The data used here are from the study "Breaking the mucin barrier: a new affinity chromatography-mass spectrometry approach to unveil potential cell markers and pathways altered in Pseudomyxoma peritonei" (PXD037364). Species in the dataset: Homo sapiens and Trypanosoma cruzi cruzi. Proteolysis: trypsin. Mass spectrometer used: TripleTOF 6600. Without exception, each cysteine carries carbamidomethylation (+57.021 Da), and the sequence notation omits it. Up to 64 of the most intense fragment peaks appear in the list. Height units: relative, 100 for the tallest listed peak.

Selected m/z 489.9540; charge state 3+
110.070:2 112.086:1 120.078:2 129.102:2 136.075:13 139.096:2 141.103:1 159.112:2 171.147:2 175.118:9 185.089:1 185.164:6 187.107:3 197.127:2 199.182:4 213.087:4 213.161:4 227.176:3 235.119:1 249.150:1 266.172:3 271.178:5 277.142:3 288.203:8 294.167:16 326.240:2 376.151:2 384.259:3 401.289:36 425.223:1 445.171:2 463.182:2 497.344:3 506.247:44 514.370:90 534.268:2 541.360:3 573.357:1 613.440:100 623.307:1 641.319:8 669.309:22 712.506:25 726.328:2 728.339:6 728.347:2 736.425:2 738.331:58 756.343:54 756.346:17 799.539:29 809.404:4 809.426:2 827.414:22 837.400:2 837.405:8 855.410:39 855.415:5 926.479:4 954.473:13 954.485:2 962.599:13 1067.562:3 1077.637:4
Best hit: RHPDYSVVLLLR (near certain, 99%)
Mods: none
Elemental formula: C67H110N20O17
Precursor mass error: +3.0 ppm
Matched intensity: 90%
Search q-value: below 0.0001
Protein match: Albumin (ALB, P02768)
Protein positions: 361-372
Taxon: Homo sapiens
Order taken from the database: R1-H2
Peak assignments:
| m/z | ion |
|---|---|
| 110.070 | Imm-H |
| 112.086 | Imm-R-NH3 |
| 136.075 | Imm-Y |
| 175.118 | y1 |
| 185.164 | int VL-CO |
| 187.107 | b3-H2O++ |
| 199.182 | int LL-CO |
| 213.087 | int PD |
| 213.161 | int VL |
| 227.176 | int LL |
| 235.119 | int HP |
| 266.172 | a2 |
| 271.178 | y2-NH3 |
| 277.142 | b2-NH3 |
| 288.203 | y2 |
| 294.167 | b2 |
| 376.151 | int PDY |
| 384.259 | y3-NH3 |
| 401.289 | y3 |
| 463.182 | int PDYS |
| 497.344 | y4-NH3 |
| 506.247 | b4 |
| 514.370 | y4 |
| 613.440 | y5 |
| 641.319 | a5 |
| 669.309 | b5 |
| 712.506 | y6 |
| 728.347 | a6 |
| 738.331 | b6-H2O |
| 756.343 | b6 |
| 799.539 | y7 |
| 827.414 | a7 |
| 837.400 | b7-H2O |
| 855.410 | b7 |
| 926.479 | a8 |
| 954.473 | b8 |
| 962.599 | y8 |
| 1067.562 | b9 |
| 1077.637 | y9 |